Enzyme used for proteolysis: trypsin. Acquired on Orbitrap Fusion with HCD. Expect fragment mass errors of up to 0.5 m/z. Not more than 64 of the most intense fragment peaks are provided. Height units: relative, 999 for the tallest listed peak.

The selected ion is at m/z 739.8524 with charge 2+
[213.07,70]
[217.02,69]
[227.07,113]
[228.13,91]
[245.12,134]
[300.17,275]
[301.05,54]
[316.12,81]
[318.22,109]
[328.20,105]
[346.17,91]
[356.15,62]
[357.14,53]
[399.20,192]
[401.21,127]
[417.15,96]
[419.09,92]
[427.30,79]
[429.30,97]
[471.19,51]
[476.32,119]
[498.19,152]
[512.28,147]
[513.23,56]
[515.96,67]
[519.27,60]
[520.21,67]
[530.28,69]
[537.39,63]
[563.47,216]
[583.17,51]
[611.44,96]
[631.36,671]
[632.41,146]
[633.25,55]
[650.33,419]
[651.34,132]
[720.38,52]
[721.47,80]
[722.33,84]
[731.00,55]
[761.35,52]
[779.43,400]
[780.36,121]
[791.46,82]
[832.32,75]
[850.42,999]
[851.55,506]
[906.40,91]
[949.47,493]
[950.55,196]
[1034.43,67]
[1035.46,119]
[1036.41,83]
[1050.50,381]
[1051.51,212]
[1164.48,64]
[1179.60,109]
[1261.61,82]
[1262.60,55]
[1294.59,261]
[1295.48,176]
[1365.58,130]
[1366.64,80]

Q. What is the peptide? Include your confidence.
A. IADETVAESSGTGNK, confident

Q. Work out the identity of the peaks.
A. 300.17 = b3; 318.22 = y3; 401.21 = a4 or y4-H2O; 429.30 = b4; 476.32 = y5; 512.28 = b5-H2O; 530.28 = b5; 563.47 = y6; 611.44 = b6-H2O; 650.33 = y7; 651.34 = y7 iso1; 731.00 = parent-H2O²⁺; 761.35 = y8-H2O; 779.43 = y8; 780.36 = y8 iso1; 832.32 = y9-H2O; 850.42 = y9; 851.55 = y9 iso1; 949.47 = y10; 950.55 = y10 iso1; 1050.50 = y11; 1051.51 = y11 iso1; 1179.60 = y12; 1294.59 = y13; 1295.48 = y13 iso1; 1365.58 = y14; 1366.64 = y14 iso1